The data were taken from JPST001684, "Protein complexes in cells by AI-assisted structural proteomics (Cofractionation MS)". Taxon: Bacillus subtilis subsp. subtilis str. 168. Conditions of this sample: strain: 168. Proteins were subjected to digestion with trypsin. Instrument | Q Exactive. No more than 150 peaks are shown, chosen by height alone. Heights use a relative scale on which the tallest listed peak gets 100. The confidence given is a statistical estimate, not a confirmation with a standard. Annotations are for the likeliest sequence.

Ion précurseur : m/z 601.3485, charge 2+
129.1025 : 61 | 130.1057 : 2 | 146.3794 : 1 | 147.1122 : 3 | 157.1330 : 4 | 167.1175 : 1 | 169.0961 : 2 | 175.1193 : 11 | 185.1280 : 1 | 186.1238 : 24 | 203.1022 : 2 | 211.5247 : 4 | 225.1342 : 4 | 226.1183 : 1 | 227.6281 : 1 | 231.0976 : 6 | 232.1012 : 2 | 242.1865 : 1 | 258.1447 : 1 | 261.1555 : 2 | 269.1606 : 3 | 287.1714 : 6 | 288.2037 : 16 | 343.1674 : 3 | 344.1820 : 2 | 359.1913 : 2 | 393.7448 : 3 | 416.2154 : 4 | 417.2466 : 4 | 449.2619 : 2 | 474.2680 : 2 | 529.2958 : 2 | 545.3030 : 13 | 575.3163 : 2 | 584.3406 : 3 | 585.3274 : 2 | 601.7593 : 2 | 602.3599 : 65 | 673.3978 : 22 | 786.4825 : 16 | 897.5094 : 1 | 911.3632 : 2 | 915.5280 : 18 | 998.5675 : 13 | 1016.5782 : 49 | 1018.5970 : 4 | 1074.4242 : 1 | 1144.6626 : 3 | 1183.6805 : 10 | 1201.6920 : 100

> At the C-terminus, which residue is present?
R = arginine.

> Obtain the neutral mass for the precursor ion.
Subtract 1.00728 from the m/z and multiply the result by 2: 1200.682 Da.

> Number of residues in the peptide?
10 residues in total.

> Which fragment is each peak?
mz,ion
1201.6920,parent
1016.5782,y8
186.1238,b2
673.3978,y5
915.5280,y7
288.2037,y2
786.4825,y6
998.5675,y8-H2O
545.3030,y4
175.1193,y1
231.0976,int. TE
287.1714,b3
416.2154,b4
417.2466,y3
393.7448,y6++
269.1606,b3-H2O
1144.6626,y9
169.0961,b2-NH3
449.2619,y7-H2O++
344.1820,int. TEI
529.2958,b5
359.1913,int. KTE
232.1012,int. TE M+1
203.1022,int. TE-CO
242.1865,int. IK
897.5094,y7-H2O

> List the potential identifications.
GKTEIKQELR
Match probability: 99%

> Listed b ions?
b2, b3, b4 and b5.

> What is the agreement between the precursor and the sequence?
The mass error is -0.2 ppm, as the calculated m/z is 601.3486.

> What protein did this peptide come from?
2,3,4,5-tetrahydropyridine-2,6-dicarboxylate N-acetyltransferase (dapH, O34981), residues 225 to 234.

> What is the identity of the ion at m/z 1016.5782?
m/z 1016.5782 is identified as y8, representing the last 8 residues (TEIKQELR), charge 1+.